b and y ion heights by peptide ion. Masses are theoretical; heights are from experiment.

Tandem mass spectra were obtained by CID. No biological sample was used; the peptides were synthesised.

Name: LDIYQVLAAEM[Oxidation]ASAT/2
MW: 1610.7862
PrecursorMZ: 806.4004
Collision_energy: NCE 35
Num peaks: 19
342.202 4 b(3)
496.207 12 y(5)
505.266 5 b(4)
625.250 39 y(6)
633.324 18 b(5)
696.287 68 y(7)
732.393 63 b(6)
767.324 72 y(8)
845.477 80 b(7)
880.408 55 y(9)
916.514 100 b(8)
979.477 18 y(10)
987.551 61 b(9)
1107.535 11 y(11)
1116.594 24 b(10)
1263.629 5 b(11)
1270.598 5 y(12)
1334.666 5 b(12)
1421.698 5 b(13)

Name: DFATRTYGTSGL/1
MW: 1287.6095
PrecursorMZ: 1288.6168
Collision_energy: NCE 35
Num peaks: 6
591.289 2 b(5)
854.437 1 y(8)
955.484 2 y(9)
1026.521 3 y(10)
1157.522 4 b(11)
1173.590 100 y(11)

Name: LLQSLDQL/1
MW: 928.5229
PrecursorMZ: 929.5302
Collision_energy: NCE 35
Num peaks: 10
355.234 12 b(3)
375.187 3 y(3)
442.266 12 b(4)
488.271 5 y(4)
555.350 46 b(5)
575.304 22 y(5)
670.377 87 b(6)
703.362 44 y(6)
798.436 100 b(7)
816.446 7 y(7)

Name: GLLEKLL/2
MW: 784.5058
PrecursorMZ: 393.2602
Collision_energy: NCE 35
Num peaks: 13
132.102 6 y(1)
171.113 31 b(2)
245.186 2 y(2)
284.197 17 b(3)
308.207 36 y(5)++
327.713 1 b(6)++
364.749 2 y(6)++
373.281 5 y(3)
413.239 4 b(4)
502.324 36 y(4)
541.334 2 b(5)
615.408 100 y(5)
654.419 20 b(6)

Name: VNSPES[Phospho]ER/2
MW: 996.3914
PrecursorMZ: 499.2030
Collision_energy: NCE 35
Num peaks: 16
175.119 5 y(1)
214.119 37 b(2)
301.151 19 b(3)
304.162 6 y(2)
349.131 4 y(5)++
392.647 16 y(6)++
398.203 2 b(4)
449.669 100 y(7)++
471.160 7 y(3)
527.246 3 b(5)
600.203 4 y(4)
694.244 1 b(6)
697.255 43 y(5)
784.287 65 y(6)
823.287 2 b(7)
898.330 2 y(7)

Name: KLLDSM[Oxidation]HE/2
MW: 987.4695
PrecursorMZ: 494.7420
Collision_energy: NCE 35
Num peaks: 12
242.186 15 b(2)
285.119 31 y(2)
355.270 15 b(3)
421.215 85 b(7)++
430.695 62 y(7)++
470.297 69 b(4)
519.187 62 y(4)
634.214 46 y(5)
704.365 15 b(6)
747.298 100 y(6)
841.424 15 b(7)
860.382 92 y(7)

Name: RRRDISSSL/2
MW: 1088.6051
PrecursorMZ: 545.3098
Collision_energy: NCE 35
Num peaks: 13
219.134 10 y(2)
292.672 50 b(4)++
313.210 40 b(2)
393.198 30 y(4)
436.246 30 b(7)++
467.259 40 y(8)++
469.311 90 b(3)
479.762 70 b(8)++
506.282 100 y(5)
584.338 40 b(4)
621.309 10 y(6)
777.410 20 y(7)
933.511 10 y(8)

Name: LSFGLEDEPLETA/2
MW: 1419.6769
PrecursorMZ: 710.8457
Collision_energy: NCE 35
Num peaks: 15
320.145 9 y(3)
348.192 3 b(3)
405.213 1 b(4)
518.297 24 b(5)
530.282 90 y(5)
647.340 22 b(6)
659.325 16 y(6)
762.367 19 b(7)
774.352 21 y(7)
891.409 87 b(8)
903.394 37 y(8)
1016.478 3 y(9)
1073.500 7 y(10)
1101.546 25 b(10)
1230.589 100 b(11)

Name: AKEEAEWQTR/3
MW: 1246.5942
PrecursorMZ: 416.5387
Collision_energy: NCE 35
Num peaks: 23
175.119 5 y(1)
200.139 8 b(2)
202.616 4 y(3)++
229.616 1 b(4)++
265.134 8 b(5)++
276.167 36 y(2)
295.656 50 y(4)++
329.656 60 b(6)++
360.177 10 y(5)++
395.696 11 y(6)++
404.225 100 y(3)
422.695 9 b(7)++
458.225 10 b(4)
460.217 2 y(7)++
486.725 19 b(8)++
524.738 7 y(8)++
529.262 19 b(5)
537.249 5 b(9)++
588.786 2 y(9)++
590.305 51 y(4)
658.304 47 b(6)
719.347 3 y(5)
844.384 5 b(7)

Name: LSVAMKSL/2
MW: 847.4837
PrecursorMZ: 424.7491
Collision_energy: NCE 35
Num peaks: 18
132.102 4 y(1)
201.123 41 b(2)
219.134 9 y(2)
275.157 2 y(5)++
300.192 7 b(3)
315.686 1 b(6)++
324.691 25 y(6)++
347.229 17 y(3)
359.202 6 b(7)++
368.207 8 y(7)++
371.229 16 b(4)
478.269 36 y(4)
502.269 5 b(5)
549.307 80 y(5)
630.364 8 b(6)
648.375 100 y(6)
717.396 13 b(7)
735.407 22 y(7)

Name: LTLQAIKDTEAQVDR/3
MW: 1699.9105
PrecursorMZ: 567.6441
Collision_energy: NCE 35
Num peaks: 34
175.119 5 y(1)
215.139 10 b(2)
259.140 3 y(4)++
290.146 16 y(2)
294.659 9 y(5)++
328.223 2 b(3)
389.214 32 y(3)
409.704 2 y(7)++
442.266 3 b(8)++
456.282 9 b(4)
467.217 1 y(8)++
492.790 12 b(9)++
517.273 40 y(4)
527.319 14 b(5)
531.265 15 y(9)++
557.311 56 b(10)++
588.310 100 y(5)
592.830 24 b(11)++
623.325 25 y(11)++
640.403 18 b(6)
656.859 20 b(12)++
687.355 34 y(12)++
706.393 15 b(13)++
717.353 14 y(6)
743.897 43 y(13)++
763.907 7 b(14)++
768.498 2 b(7)
794.420 13 y(14)++
818.400 3 y(7)
883.525 3 b(8)
933.427 3 y(8)
984.572 4 b(9)
1113.615 8 b(10)
1184.652 4 b(11)

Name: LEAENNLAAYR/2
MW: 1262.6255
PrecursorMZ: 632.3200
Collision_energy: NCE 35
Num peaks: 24
243.134 36 b(2)
297.174 3 y(5)++
314.171 12 b(3)
338.182 35 y(2)
354.195 5 y(6)++
409.219 45 y(3)
411.217 15 y(7)++
443.214 11 b(4)
475.738 8 y(8)++
480.257 64 y(4)
511.257 47 y(9)++
557.257 42 b(5)
575.778 26 y(10)++
593.341 37 y(5)
671.299 14 b(6)
707.383 24 y(6)
784.384 24 b(7)
821.426 52 y(7)
855.421 16 b(8)
926.458 10 b(9)
950.469 30 y(8)
1021.506 100 y(9)
1089.521 10 b(10)
1150.549 3 y(10)

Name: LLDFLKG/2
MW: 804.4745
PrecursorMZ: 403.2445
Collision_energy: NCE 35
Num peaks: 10
204.134 2 y(2)
227.175 37 b(2)
317.218 2 y(3)
342.202 6 b(3)
365.729 10 b(6)++
464.287 6 y(4)
489.271 2 b(4)
579.314 100 y(5)
602.355 5 b(5)
692.398 6 y(6)

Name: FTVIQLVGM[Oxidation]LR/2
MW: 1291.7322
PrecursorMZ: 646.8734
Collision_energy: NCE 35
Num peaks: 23
249.123 5 b(2)
288.203 14 y(2)
296.168 2 y(5)++
348.192 9 b(3)
352.710 7 y(6)++
416.739 5 y(7)++
435.238 20 y(3)
461.276 16 b(4)
473.281 9 y(8)++
492.260 100 y(4)
522.815 10 y(9)++
573.339 9 y(10)++
589.334 28 b(5)
591.328 58 y(5)
702.419 20 b(6)
704.412 48 y(6)
801.487 42 b(7)
832.471 62 y(7)
858.508 10 b(8)
945.555 25 y(8)
1005.544 13 b(9)
1044.623 10 y(9)
1118.628 12 b(10)